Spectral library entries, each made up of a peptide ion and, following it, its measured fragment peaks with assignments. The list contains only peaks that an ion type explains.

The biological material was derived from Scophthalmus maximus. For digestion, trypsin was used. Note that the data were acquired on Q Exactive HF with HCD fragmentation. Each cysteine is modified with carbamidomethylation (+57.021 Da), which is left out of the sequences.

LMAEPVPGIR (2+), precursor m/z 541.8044
969.520[9] = y9
838.477[69] = y8
820.467[2] = y8-H2O
767.442[15] = y7
638.398[100] = y6
445.212[3] = b4
442.277[18] = y4
425.252[7] = y4-NH3
417.216[3] = a4
332.127[5] = MAE internal
319.704[7] = y6++
316.169[17] = b3
245.132[33] = b2
217.137[51] = a2
175.119[11] = y1
Match confidence: firm, 99%

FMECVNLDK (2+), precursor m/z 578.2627
1008.447[31] = y8
877.409[88] = y7
859.408[10] = y7-H2O
748.366[34] = y6
588.331[11] = y5
504.731[9] = y8++
489.269[20] = y4
279.117[16] = b2
251.122[78] = a2
147.113[37] = y1
130.086[30] = y1-NH3
129.102[53] = y1-H2O
120.081[100] = imm F
Match confidence: firm, 99%

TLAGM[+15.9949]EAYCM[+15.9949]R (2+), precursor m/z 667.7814
1120.415[33] = y9
1056.422[37] = y9-CH4SO
1049.382[28] = y8
985.390[28] = y8-CH4SO
928.363[6] = y7-CH4SO
845.325[25] = y6
781.333[14] = y6-CH4SO
716.285[24] = y5
652.290[9] = y5-CH4SO
645.248[25] = y4
560.712[5] = y9++
528.713[10] = y9-CH4SO++
496.691[7] = y7++
482.187[13] = y3
405.145[6] = AGM[+15.9949]E internal
322.152[7] = y2
286.177[7] = b3
276.102[7] = AGM[+15.9949] internal
215.139[58] = b2
187.144[100] = a2
175.119[14] = y1
136.075[14] = imm Y
Match confidence: firm, 99%

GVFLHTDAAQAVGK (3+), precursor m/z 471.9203
997.499[5] = y10
860.447[16] = y9
842.448[3] = y9-H2O
759.404[6] = y8
742.377[3] = y8-NH3
644.374[4] = y7
629.333[21] = y12++
620.325[8] = y12-H2O++
555.793[6] = y11++
502.295[3] = y5
499.259[26] = y10++
490.259[22] = y10-H2O++
398.219[9] = FLH internal
374.241[7] = y4
303.202[5] = y3
204.134[17] = y2
187.108[3] = y2-NH3
186.124[4] = y2-H2O
157.097[17] = b2
147.113[12] = y1
130.087[6] = y1-NH3
129.102[100] = a2
120.081[18] = imm F
110.071[38] = imm H
Match confidence: firm, 99%

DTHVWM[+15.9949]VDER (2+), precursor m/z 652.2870
1000.418[14] = b8
950.439[50] = y7
932.434[4] = y7-H2O
886.439[43] = y7-CH4SO
851.371[96] = y6
787.372[76] = y6-CH4SO
665.291[17] = y5
639.289[10] = b5
620.292[39] = precursor-CH4SO++
611.289[5] = a5
601.296[14] = y5-CH4SO
594.776[18] = y9++
562.779[4] = y9-CH4SO++
544.253[48] = y8++
518.260[7] = y4
512.255[14] = y8-CH4SO++
453.208[48] = b4
425.214[13] = a4
419.189[7] = y3
354.141[88] = b3
338.184[9] = THV internal
336.130[23] = b3-H2O
304.161[100] = y2
239.114[10] = TH internal
237.134[18] = HV internal
209.140[13] = HV-CO internal
189.087[5] = a2
175.119[23] = y1
159.091[45] = imm W
110.071[50] = imm H
Match confidence: good, 90%